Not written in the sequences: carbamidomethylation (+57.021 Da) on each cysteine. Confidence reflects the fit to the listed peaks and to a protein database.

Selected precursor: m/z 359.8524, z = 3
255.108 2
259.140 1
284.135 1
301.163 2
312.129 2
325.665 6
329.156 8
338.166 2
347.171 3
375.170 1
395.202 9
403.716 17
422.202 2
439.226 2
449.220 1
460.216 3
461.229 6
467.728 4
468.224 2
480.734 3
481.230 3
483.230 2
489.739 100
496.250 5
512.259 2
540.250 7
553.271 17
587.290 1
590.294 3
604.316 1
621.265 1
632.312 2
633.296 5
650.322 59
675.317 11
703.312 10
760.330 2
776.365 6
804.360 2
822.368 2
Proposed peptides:
  VGDRPGGYTR 0.99
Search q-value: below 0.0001; Observed mass: 1076.535 Da
Explained peaks: y2-NH3 259.140; y6^2+ 325.665; internal-GDR 329.156; y7-NH3^2+ 395.202; y7^2+ 403.716; y3-NH3 422.202; y3 439.226; y8^2+ 461.229; y9-H2O^2+ 480.734; y9-NH3^2+ 481.230; y9^2+ 489.739; y4 496.250; y5 553.271; y6-H2O 632.312; y6-NH3 633.296; y6 650.322

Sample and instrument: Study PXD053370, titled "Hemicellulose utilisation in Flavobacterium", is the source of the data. Organism: Flavobacterium sp. F52. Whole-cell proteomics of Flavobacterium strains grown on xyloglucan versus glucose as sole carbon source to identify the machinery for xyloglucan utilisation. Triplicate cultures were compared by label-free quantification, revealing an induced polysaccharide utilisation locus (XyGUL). Sample details: material: whole cells; medium: minimal A medium with glucose. Peptides were generated by digestion with trypsin. Data acquired on Orbitrap Fusion.